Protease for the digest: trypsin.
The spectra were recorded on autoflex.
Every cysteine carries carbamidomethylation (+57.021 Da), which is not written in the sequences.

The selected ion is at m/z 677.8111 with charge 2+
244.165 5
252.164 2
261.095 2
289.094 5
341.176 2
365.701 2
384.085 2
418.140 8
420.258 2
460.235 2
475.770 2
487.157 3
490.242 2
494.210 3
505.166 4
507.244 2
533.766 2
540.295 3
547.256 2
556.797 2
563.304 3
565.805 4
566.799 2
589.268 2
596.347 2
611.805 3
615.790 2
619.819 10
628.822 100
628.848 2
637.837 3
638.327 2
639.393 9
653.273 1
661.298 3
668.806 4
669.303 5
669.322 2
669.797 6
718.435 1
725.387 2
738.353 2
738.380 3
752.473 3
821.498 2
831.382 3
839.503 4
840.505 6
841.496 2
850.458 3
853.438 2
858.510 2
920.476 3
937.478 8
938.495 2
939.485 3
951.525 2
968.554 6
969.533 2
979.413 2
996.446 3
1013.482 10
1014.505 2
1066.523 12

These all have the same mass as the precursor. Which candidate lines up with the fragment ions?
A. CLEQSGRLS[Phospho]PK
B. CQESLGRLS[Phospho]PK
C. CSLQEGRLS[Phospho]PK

B. Matched b and y ions by option: 2 for A, 9 for B and 2 for C.

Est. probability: 0.99
Matched peaks: 628.82 [precursor-98(2+)], 1066.52 [y9], 1013.48 [b9-98], 639.39 [y6-98], 937.48 [y8], 418.14 [b3], 968.55 [y9-98], 289.09 [b2], 669.30 [precursor-17(2+)], 244.17 [y2], 839.50 [y8-98], 668.81 [precursor-18(2+)], 505.17 [b4], 920.48 [y8-17], 752.47 [y7-98], 487.16 [b4-18], 831.38 [b7], 850.46 [y7], 494.21 [internal GRLS[Phospho]], 420.26 [y8-98(2+)], 460.24 [y8-18(2+)], 507.24 [b9-98(2+)], 533.77 [y9(2+)]